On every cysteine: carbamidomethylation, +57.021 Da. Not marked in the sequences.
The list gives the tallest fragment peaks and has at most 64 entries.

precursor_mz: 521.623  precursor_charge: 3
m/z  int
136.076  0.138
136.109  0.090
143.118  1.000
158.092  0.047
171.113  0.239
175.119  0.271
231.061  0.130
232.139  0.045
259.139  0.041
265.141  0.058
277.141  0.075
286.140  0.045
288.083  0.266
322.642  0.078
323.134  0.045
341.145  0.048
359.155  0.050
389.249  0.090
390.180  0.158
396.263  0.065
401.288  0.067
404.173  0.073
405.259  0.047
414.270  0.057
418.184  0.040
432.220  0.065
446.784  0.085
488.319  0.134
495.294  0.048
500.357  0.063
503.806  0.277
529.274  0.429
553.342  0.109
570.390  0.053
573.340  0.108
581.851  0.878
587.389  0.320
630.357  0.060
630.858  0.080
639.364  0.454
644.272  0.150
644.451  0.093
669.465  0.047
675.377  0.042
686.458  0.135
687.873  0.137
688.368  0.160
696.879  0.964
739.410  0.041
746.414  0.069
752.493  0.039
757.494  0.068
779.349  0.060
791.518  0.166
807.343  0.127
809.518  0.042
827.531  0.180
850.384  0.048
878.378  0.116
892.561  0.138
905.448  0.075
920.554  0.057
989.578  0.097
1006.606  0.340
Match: AVDDGVNTFK[+28.0313]VLTR
Match confidence: good, 90%
Next best: n/a
Elemental formula: C69H115N19O22; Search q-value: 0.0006; Order not fixed by the main ion series: L12-T13
Fragment matches: 175.12 = y_1; 389.25 = y_3; 488.32 = y_4; 644.45 = y_5; 791.52 = y_6; 396.26 = y_6^2; 892.56 = y_7; 446.78 = y_7^2; 1006.61 = y_8; 503.81 = y_8^2; 553.34 = y_9^2; 581.85 = y_10^2; 639.36 = y_11^2; 696.88 = y_12^2; 746.41 = y_13^2; 171.11 = b_2; 286.14 = b_3; 158.09 = y_1-17; 259.14 = y_2-17; 989.58 = y_8-17; 495.29 = y_8-17^2; 573.34 = y_10-17^2; 630.36 = y_11-18^2; 687.87 = y_12-18^2; 688.37 = y_12-17^2; 529.27 = b_10-18^2; 143.12 = a_2; 231.06 = int. DD; 288.08 = int. DDG; 630.86 = y_11-18^2 M+1

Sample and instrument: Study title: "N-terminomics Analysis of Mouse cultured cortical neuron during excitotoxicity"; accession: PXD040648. Origin (species): Mus musculus. Sample conditions: strain: C57BL/6; material: primary cortical neurons (embryonic, 7 days in vitro); medium: neurobasal medium with B27; extract: N-terminal peptide enrichment (TAILS); fraction: fraction 2. Protease: trypsin. Peptides were fragmented with HCD and the spectra were recorded on LTQ Orbitrap.